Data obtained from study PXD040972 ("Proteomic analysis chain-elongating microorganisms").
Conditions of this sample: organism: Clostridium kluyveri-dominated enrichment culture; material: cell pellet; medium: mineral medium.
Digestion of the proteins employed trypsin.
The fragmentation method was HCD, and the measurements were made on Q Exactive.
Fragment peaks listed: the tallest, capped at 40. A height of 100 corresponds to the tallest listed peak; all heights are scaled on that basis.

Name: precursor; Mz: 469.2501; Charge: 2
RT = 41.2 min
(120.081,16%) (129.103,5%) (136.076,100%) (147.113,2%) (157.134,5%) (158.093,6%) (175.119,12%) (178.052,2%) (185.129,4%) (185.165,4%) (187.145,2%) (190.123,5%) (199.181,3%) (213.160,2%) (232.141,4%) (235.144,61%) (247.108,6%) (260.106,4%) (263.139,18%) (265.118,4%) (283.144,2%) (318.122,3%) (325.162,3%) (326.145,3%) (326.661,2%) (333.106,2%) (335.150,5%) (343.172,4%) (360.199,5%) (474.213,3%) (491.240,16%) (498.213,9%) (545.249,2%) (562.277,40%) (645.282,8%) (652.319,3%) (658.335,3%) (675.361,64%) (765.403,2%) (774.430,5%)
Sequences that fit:
1. YVIAMQGR 99%
Error: +0.6 ppm
Intensity explained: 80%
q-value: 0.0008
Residues whose order the peaks leave open: none
Ion assignments: y1 at 175.119, y2 at 232.141, y3 at 360.199, y4 at 491.240, y5 at 562.277, y6 at 675.361, y7 at 774.430, b2 at 263.139, y1-NH3 at 158.093, y3-NH3 at 343.172, y4-NH3 at 474.213, y5-NH3 at 545.249, y6-NH3 at 658.335, a2 at 235.144, IA-CO internal at 157.134, IA internal at 185.129, VI-CO internal at 185.165, VI internal at 213.160, MQ internal at 260.106, imm. Y at 136.076